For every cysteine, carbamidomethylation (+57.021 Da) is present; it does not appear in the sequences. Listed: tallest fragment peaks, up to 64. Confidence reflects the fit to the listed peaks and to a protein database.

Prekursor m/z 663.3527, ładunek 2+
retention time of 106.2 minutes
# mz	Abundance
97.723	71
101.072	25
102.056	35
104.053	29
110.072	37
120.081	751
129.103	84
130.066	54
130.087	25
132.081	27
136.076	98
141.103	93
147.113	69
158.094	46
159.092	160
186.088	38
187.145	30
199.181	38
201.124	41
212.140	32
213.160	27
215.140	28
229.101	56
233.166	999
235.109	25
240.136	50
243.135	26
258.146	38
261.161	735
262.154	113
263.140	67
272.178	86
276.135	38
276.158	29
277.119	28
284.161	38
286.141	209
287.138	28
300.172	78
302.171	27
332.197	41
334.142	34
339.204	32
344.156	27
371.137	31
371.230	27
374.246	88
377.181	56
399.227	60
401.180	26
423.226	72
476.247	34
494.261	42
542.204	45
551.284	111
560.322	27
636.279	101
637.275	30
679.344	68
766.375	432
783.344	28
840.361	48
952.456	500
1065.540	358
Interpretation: FIIWSQGAFEK [almost certain]
Modifications: none | Elemental formula: C65H92N14O16 | Calculated monoisotopic mass: 1324.6816 Da | Precursor error: +7.0 ppm | Intensity explained: 74% | Bonds covered: 9 of 10 | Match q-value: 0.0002 | Protein match: Large ribosomal subunit protein uL4 C-terminal domain-containing protein (NEMVEDRAFT_v1g237610, A7SZ61) | Stretches of unproven order: F1-I2
Annotation:
immonium Q 101.07
immonium E 102.06
immonium F 120.08
y1-H2O 129.10
y1-NH3 130.09
y1 147.11
internal QG-CO 158.09
immonium W 159.09
internal QG 186.09
a2 233.17
y2-H2O 258.15
b2 261.16
internal IW-CO 272.18
internal GAF 276.14
y2 276.16
internal FE 277.12
internal IW 300.17
internal SQGA 344.16
b3 374.25
y3 423.23
y4-H2O 476.25
y4 494.26
y5 551.28
b4 560.32
y6 679.34
y7 766.38
y8 952.46
y9 1065.54

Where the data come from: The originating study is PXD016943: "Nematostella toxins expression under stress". This one is from Nematostella vectensis. Recorded for this sample: material: whole polyps (3 females pooled); strain: North Carolina population; treatment: control (20 °C, normal conditions). The digest was prepared with trypsin. Data were collected with HCD fragmentation on Q Exactive.